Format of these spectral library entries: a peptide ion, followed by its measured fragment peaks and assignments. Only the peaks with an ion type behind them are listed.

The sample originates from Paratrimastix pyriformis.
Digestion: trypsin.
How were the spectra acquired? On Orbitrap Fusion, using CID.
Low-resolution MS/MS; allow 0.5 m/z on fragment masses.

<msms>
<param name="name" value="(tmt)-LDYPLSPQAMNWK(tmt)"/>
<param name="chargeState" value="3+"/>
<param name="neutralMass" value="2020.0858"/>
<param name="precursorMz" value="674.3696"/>
<productMz>376.32 458.22 459.62 552.35 562.37 563.56 572.33 595.72 598.76 607.88 621.35 659.33 668.61 730.27 773.89 790.32 807.33 823.49 831.46 878.37 900.40 918.50 1143.73</productMz>
<RelativeIntensity>50 8 7 100 38 5 14 17 6 77 21 13 26 12 10 8 17 82 27 8 7 97 7</RelativeIntensity>
<ann>"y1" "b2" "b6++" "y7++" "y2" "y2 iso1" "b8++" "y8++" "b9-H2O++" "b9++" "b3" "y3-NH3" "prec-H2O+++" "b11++" "y11-NH3++ or y11-H2O++" "y4-NH3" "y4" "b12++" "b5" "y5" "b6-H2O" "b6" "b8"</ann>
</msms>
Confidence: 0.99